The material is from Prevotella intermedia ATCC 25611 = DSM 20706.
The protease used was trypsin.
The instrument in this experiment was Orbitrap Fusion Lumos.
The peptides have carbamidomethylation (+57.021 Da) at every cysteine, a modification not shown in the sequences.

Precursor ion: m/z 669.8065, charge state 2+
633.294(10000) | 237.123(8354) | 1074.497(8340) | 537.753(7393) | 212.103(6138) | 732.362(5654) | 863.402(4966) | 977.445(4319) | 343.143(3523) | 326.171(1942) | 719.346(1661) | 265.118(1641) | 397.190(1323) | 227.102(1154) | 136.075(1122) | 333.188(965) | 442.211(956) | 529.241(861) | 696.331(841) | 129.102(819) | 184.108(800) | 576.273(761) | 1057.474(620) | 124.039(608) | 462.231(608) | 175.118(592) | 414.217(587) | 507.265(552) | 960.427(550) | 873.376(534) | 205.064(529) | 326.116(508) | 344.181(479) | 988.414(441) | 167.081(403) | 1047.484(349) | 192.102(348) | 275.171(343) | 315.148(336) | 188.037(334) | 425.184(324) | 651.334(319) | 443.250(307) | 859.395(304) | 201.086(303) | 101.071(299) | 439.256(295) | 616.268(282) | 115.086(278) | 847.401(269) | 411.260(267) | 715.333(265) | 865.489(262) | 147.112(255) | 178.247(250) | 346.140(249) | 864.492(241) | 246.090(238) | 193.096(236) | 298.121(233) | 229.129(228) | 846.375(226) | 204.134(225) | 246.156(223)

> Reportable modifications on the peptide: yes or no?
Nope.

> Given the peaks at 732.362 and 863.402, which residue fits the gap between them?
Subtraction gives 131.040, which matches the residue mass of methionine (M) (131.040).

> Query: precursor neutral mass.
From (m/z − 1.00728) × 2 we get 1337.598 Da.

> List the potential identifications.
TYPNMVGNESAR
Chance of being right: 99%
Other contenders: n/a

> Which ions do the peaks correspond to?
- y1, 175.118
- y2, 246.156
- y3, 333.188
- y4, 462.231
- y5, 576.273
- y6, 633.294
- y7, 732.362
- y8, 863.402
- y9, 977.445
- y10, 1074.497
- y10^2, 537.753
- b2, 265.118
- y2-NH3, 229.129
- y6-NH3, 616.268
- y7-NH3, 715.333
- y8-NH3, 846.375
- y9-NH3, 960.427
- y10-NH3, 1057.474
- y10-NH3^2, 529.241
- b9-H2O, 988.414
- a2, 237.123
- int. PN-CO, 184.108
- int. PN, 212.103
- int. NM, 246.090
- int. PNM, 343.143
- int. PNMV, 442.211
- imm. Y, 136.075
Probable co-eluting peptide: EYAEQPDGQFR, 2+, precursor 670.30. Ions: y4 507.265, y6 719.346, y7 847.401, y9 1047.484